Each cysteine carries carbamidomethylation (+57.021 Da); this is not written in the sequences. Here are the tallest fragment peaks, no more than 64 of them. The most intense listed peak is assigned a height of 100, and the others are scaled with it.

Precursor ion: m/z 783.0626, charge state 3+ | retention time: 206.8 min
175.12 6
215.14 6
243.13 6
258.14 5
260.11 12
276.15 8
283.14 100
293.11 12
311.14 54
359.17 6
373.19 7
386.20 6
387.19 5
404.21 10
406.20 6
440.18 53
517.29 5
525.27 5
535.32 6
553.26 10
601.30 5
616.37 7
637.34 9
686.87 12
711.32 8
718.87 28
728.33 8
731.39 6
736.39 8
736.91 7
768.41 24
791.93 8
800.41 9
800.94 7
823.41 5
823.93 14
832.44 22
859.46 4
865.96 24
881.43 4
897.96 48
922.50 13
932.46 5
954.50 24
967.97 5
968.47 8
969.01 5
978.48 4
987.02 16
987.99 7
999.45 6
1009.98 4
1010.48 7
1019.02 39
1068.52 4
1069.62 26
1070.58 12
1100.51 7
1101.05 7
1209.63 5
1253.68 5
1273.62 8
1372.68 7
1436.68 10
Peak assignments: 276.15 y_2+; 404.21 y_3+; 616.37 y_5+; 731.39 y_6+; 1069.62 y_9+; 535.32 y_9++; 637.34 y_11++; 718.87 y_12++; 768.41 y_13++; 832.44 y_14++; 897.96 y_15++; 954.50 y_16++; 1019.02 y_17++; 311.14 b_2+; 440.18 b_3+; 553.26 b_4+; 258.14 y_2-H2O+; 386.20 y_3-H2O+; 387.19 y_3-NH3+; 686.87 y_12-CH4SO++; 823.93 y_14-NH3++; 865.96 y_15-CH4SO++; 922.50 y_16-CH4SO++; 987.02 y_17-CH4SO++; 283.14 a_2+; 525.27 a_4+; 215.14 internal-EI-CO; 243.13 internal-EI; 260.11 internal-MQ; 293.11 internal-YE; 359.17 internal-MQV; 373.19 internal-IMQ; 406.20 internal-YEI
Matches:
#1 FYEIMQVYGM[Oxidation]PLKDVIQEK [near certain, 99%]
Molecular formula: C108H167N23O31S2 | Intensity explained: 76%

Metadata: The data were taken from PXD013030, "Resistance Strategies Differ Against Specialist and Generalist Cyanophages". Conditions of this sample: organism: Synechococcus; treatment: cyanophage infection. Protease: trypsin. The instrument in this experiment was Q Exactive; ions were fragmented by HCD.